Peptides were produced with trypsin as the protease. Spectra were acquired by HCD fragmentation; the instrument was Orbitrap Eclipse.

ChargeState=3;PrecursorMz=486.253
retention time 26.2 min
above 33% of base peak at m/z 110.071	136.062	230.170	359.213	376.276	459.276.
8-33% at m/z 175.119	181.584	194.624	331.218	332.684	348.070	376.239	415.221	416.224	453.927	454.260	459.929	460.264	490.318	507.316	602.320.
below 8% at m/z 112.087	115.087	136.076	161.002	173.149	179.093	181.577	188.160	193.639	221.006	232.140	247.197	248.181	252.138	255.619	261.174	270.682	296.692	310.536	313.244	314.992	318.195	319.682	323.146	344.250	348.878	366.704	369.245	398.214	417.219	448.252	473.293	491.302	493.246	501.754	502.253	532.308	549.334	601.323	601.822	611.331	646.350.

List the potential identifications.
[TMT6plex]-RYNS[Phospho]HNK[TMT6plex] 99%

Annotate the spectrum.
H immonium = 110.071, R-NH3 immonium = 112.087, Y immonium = 136.076, b_1^2 = 193.639, whole tag = 230.170, b_4-H3PO4^2 = 366.704, y_1 = 376.276, y_2-NH3 = 473.293, y_2 = 490.318, b_2-NH3 = 532.308, b_2 = 549.334, b_3-NH3 = 646.350

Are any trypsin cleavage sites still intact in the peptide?
Count: 1. Location: after R1.

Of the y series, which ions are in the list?
y1 and y2.

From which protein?
Basal complex transmembrane protein 1 (PF3D7_0611600, C6KSW1), residues 144 to 150.